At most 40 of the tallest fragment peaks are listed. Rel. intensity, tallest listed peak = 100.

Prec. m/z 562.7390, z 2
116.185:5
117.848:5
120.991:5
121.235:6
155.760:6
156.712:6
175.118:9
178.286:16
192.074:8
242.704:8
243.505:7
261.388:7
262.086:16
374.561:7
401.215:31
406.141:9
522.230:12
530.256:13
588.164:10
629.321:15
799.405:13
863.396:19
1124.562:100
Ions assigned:
y1: 175.118
b2: 262.086
y3: 401.215
y4: 530.256
y5: 629.321
y7: 863.396
Putative peptide: M[Oxidation]NSM[Oxidation]VEPER
Certainty: secure
Modifications: oxidation on M1 and oxidation on M4; Chemical formula: C43H73N13O18S2; Mass error: -0.3 ppm; Matched intensity: 31%; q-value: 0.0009; Protein match: Polychaetoid, isoform O (pyd, A0A0B4K6Y7)

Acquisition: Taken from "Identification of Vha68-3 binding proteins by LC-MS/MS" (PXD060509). The biological material was derived from Drosophila melanogaster. The peptides result from digestion with trypsin. Mass spectrometer used: Orbitrap Fusion Lumos. Processing: isotope clusters collapsed and converted to charge 1; other peaks left as measured.